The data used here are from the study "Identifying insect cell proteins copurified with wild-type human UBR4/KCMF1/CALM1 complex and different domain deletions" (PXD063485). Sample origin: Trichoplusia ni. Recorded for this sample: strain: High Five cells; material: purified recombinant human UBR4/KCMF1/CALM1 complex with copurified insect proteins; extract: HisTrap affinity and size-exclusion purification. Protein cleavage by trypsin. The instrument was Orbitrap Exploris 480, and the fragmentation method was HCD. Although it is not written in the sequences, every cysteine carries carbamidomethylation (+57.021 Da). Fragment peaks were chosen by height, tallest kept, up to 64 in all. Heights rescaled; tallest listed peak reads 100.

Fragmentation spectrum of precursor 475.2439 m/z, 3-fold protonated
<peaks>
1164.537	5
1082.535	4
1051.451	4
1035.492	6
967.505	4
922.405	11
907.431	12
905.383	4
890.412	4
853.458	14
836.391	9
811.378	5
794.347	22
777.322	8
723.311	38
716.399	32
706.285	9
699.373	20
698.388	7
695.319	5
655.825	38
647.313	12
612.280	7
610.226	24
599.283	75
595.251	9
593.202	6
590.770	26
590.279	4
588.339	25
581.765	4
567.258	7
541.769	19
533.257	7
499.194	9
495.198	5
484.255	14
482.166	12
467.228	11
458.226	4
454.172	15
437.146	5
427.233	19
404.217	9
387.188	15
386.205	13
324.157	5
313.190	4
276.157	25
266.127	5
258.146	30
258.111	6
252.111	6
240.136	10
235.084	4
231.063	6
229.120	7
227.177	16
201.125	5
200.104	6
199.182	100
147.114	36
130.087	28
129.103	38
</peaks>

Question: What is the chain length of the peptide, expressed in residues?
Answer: 12 residues.

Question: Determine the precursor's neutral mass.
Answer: Taking the proton mass 1.00728 off the m/z and then multiplying by 3 gives 1422.710 Da.

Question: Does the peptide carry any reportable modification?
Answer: No modification to report.

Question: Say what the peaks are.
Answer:
| m/z | ion |
|---|---|
| 129.103 | y1-H2O |
| 130.087 | y1-NH3 |
| 147.114 | y1 |
| 199.182 | a2 |
| 200.104 | int(AQ) |
| 201.125 | int(LD-CO) |
| 227.177 | b2 |
| 229.120 | int(LD) |
| 231.063 | int(DD) |
| 252.111 | int(NH) |
| 258.111 | int(QE) |
| 258.146 | y2-H2O |
| 266.127 | int(HQ) |
| 276.157 | y2 |
| 313.190 | int(QLA) |
| 386.205 | y3-H2O |
| 387.188 | y3-NH3 |
| 404.217 | y3 |
| 427.233 | y7^2 |
| 458.226 | y4-NH3 |
| 482.166 | int(DDNH) |
| 484.255 | y8^2 |
| 495.198 | int(DNHQ) |
| 533.257 | y9-NH3^2 |
| 541.769 | y9^2 |
| 588.339 | y5 |
| 590.279 | y10-H2O^2 |
| 590.770 | y10-NH3^2 |
| 599.283 | y10^2 |
| 647.313 | y11-NH3^2 |
| 655.825 | y11^2 |
| 698.388 | y6-H2O |
| 699.373 | y6-NH3 |
| 716.399 | y6 |
| 836.391 | b7 |
| 853.458 | y7 |
| 967.505 | y8 |
| 1082.535 | y9 |

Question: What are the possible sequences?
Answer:
  LLDDNHQLAQEK - 0.99

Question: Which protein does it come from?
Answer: Ribosome-binding protein 1-like isoform X1 (LOC113504836, A0A7E5WSG9), residues 440 to 451.

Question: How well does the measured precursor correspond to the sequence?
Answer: The m/z should be 475.2440 in theory, so the error is -0.3 ppm.

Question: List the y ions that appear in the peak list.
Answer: y1, y2, y3, y5, y6, y7, y8, y9, y10 and y11.